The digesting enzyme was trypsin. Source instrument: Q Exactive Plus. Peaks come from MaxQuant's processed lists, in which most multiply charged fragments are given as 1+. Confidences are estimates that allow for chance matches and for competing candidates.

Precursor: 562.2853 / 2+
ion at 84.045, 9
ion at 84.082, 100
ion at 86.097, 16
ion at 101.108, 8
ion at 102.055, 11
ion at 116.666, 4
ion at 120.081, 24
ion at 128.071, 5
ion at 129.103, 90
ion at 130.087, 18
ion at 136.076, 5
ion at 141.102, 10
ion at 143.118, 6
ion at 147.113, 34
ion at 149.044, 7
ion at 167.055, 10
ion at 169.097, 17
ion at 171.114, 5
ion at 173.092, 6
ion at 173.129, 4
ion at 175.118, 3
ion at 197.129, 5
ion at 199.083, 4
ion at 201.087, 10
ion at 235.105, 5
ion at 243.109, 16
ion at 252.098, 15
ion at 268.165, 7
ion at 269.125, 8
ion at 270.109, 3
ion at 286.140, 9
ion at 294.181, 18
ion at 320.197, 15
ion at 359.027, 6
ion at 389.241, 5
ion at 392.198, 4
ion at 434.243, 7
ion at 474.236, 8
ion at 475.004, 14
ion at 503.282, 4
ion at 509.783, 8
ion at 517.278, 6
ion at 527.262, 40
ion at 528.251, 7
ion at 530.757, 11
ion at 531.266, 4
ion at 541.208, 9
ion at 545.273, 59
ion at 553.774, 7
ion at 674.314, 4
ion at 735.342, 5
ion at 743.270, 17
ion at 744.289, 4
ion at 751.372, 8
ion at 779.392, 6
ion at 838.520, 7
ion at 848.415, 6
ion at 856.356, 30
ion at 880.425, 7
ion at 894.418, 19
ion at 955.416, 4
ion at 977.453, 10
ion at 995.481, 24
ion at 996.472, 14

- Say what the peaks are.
  147.113 is y1 +K | 389.241 is y3 +LE | 503.282 is y4 +N | 779.392 is y6 +FE | 894.418 is y7 +D | 995.481 is y8 +T | 848.415 is b7 | 977.453 is b8 +E | 129.103 is y1-H2O | 130.087 is y1-NH3 | 474.236 is b4-H2O | 101.108 is a1 | 553.774 is precursor-NH3²⁺ | 84.045 is immonium E-H2O | 84.082 is immonium K-NH3 | 86.097 is immonium L/I | 102.055 is immonium E | 120.081 is immonium F

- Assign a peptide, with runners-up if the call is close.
  KTDFENLEK 99%

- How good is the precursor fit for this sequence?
  That is an error of +0.3 ppm, since the calculated m/z is 562.2851.

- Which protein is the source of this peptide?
  Thiol-disulfide isomerase or thioredoxin (SAMN05444388_101701, A0A1M5H5D7), residues 146 to 154.

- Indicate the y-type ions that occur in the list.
  y1, y3, y4, y6, y7 and y8.

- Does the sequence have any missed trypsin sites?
  1, namely after K1.